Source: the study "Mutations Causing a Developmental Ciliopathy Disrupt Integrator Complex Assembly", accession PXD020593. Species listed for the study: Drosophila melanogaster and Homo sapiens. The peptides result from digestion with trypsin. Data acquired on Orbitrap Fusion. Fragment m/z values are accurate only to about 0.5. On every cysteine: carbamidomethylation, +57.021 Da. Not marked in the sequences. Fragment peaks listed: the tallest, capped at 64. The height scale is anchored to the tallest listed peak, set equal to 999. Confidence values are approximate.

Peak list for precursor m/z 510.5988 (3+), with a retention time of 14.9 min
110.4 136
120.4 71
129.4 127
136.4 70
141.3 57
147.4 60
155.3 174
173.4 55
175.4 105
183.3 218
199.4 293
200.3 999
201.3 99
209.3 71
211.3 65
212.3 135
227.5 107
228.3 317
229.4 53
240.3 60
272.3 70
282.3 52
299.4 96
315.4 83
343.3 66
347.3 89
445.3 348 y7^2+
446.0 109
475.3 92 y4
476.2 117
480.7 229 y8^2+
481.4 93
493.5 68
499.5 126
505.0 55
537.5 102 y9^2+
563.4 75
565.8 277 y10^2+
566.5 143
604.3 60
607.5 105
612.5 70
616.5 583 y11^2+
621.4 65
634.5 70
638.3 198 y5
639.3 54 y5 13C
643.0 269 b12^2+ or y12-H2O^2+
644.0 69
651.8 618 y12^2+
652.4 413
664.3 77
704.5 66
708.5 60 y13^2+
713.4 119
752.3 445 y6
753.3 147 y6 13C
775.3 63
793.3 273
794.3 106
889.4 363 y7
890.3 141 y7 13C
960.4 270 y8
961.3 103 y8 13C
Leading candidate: NLATGLAHNYQTAR (99%)
PTMs: none | Precursor error: -0.0 ppm | Intensity explained: 41% | Bonds covered: 10 of 13 | Protein match: Telomere-associated protein RIF1 (Rif1, Q9XZ34) | Location: 254-267 | Observed mass: 1528.775 Da